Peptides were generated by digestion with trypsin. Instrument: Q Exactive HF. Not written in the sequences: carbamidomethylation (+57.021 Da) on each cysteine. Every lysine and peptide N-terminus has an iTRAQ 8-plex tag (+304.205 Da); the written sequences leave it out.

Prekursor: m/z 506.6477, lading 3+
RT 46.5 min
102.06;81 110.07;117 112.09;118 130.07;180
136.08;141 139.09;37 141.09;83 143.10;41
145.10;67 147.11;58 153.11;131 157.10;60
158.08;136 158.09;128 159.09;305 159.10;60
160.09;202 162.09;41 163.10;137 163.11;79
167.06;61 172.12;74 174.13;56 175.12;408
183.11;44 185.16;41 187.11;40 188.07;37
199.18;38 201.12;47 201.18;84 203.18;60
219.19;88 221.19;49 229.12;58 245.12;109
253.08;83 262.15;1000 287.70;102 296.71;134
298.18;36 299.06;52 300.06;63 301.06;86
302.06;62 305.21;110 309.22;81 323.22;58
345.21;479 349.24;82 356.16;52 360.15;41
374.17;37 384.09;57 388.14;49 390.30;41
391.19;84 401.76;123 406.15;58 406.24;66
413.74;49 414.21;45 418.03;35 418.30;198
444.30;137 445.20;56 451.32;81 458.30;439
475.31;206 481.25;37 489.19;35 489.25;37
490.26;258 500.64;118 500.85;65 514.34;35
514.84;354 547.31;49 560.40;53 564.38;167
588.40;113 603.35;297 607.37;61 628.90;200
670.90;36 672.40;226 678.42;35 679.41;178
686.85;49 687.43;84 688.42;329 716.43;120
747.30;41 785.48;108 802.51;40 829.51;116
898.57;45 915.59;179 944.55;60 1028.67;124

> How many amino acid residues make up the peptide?
It contains 10 residues.

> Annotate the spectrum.
175.12 y1 +R; 262.15 y2 +S; 391.19 y3 +E; 490.26 y4 +V; 603.35 y5 +I; 716.43 y6 +L; 829.51 y7 +L; 944.55 y8 +D; 418.30 b1 +I; 287.70 b2²⁺ +R; 345.21 b3²⁺ +D; 802.51 b4 +L; 401.76 b4²⁺; 915.59 b5 +L; 458.30 b5²⁺; 1028.67 b6 +I; 514.84 b6²⁺; 564.38 b7²⁺ +V; 628.90 b8²⁺ +E; 158.09 y1-NH3; 245.12 y2-NH3; 374.17 y3-NH3; 672.40 b3-NH3; 785.48 b4-NH3; 898.57 b5-NH3; 390.30 a1; 500.64 parent-H2O³⁺; 201.12 internal DL-CO; 229.12 internal DL; 102.06 imm E; 112.09 imm R-NH3

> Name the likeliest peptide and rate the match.
IRDLLIVESR - 99%

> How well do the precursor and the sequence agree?
A theoretical m/z of 506.6487 puts the error at -2.0 ppm.

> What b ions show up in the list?
b1, b2, b3, b4, b5, b6, b7 and b8.

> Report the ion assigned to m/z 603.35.
m/z 603.35 corresponds to y5, i.e. the last 5 residues (IVESR), charge 1+.

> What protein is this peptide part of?
Hemocyanin subunit L2 (C7M84_018733, A0A423SGU8), residues 607 to 616 (not unique: other genes encoding it, 12).